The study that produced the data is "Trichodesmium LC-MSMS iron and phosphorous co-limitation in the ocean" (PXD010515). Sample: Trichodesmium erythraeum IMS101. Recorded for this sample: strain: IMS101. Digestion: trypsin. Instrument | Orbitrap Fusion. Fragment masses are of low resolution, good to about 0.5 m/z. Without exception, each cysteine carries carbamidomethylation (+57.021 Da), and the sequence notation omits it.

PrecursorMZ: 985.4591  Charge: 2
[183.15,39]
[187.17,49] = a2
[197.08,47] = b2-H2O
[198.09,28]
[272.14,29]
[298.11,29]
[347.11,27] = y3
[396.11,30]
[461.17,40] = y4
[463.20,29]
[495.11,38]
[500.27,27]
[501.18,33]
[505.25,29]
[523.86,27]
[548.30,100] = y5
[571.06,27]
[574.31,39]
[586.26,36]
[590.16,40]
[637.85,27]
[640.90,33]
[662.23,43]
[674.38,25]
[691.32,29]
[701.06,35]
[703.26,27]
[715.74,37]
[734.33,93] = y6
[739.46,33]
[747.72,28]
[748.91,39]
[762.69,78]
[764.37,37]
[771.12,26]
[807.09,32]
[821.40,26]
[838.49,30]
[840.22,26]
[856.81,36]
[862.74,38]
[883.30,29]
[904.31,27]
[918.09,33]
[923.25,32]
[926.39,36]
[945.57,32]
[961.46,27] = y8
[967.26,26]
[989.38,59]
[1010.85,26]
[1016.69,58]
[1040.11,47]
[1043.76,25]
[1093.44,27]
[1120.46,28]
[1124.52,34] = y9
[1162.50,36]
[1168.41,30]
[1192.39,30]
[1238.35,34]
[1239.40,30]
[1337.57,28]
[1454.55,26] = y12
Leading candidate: ITVDSSENYNLWSNAEK, secure
Chemical formula: C85H128N22O32; Intensity explained: 19%; Bonds covered: 7 of 16; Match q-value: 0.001; Protein's organism: Trichodesmium erythraeum; Observed mass: 1968.904 Da; Order taken from the database: I1-S5, S6-N8, N10-L11, A15-K17